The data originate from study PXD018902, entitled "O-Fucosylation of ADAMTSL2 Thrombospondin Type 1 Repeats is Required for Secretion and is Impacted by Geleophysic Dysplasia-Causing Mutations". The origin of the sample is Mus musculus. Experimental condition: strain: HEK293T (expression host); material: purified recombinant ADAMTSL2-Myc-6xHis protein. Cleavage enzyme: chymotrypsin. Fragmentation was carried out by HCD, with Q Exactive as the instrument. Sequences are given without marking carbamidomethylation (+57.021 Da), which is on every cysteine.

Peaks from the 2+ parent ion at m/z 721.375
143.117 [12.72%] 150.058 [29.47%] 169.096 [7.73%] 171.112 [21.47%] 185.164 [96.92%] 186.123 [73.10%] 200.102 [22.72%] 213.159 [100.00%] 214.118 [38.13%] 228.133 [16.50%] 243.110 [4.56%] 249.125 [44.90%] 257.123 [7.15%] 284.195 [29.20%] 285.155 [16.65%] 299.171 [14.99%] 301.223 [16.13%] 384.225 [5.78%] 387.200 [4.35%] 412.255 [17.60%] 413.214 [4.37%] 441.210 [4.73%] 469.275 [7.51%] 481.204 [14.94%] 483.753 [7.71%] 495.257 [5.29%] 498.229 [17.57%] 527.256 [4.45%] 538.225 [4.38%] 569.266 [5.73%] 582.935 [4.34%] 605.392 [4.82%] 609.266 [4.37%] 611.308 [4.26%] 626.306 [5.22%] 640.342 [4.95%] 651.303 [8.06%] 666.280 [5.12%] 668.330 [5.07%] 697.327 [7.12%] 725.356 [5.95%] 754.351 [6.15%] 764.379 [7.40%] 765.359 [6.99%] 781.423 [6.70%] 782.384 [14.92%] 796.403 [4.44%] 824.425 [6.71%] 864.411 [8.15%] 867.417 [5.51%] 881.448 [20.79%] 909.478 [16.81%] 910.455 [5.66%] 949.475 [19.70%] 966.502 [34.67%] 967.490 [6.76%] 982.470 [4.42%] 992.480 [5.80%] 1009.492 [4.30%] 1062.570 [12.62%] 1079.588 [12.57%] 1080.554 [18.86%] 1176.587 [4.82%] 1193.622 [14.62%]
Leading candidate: IVAQGPTNQGLNVM (0.99)
Molecular formula: C61H104N18O20S
Cleavages seen: 10 of 13
Organism: Mus musculus
Peptide ends: one end was not made by the enzyme
Residues whose order the peaks leave open: I1-V2, P6-N8
Fragment matches: [(150.058, "y1"), (249.125, "y2"), (213.159, "b2"), (284.195, "b3"), (412.255, "b4"), (469.275, "b5"), (781.423, "b8"), (909.478, "b9"), (966.502, "b10"), (1079.588, "b11"), (1193.622, "b12"), (949.475, "b10-NH3"), (1176.587, "b12-NH3"), (185.164, "a2"), (143.117, "int(VA-CO)"), (171.112, "int(VA)"), (186.123, "int(NV-CO)"), (200.102, "int(AQ)"), (214.118, "int(NV)"), (228.133, "int(LN)"), (243.110, "int(NQ)"), (257.123, "int(AQG)"), (285.155, "int(GLN)"), (299.171, "int(VAQ)"), (384.225, "int(GLNV)"), (413.214, "int(NQGL)"), (441.210, "int(PTNQ)"), (498.229, "int(PTNQG)"), (611.308, "int(PTNQGL)")]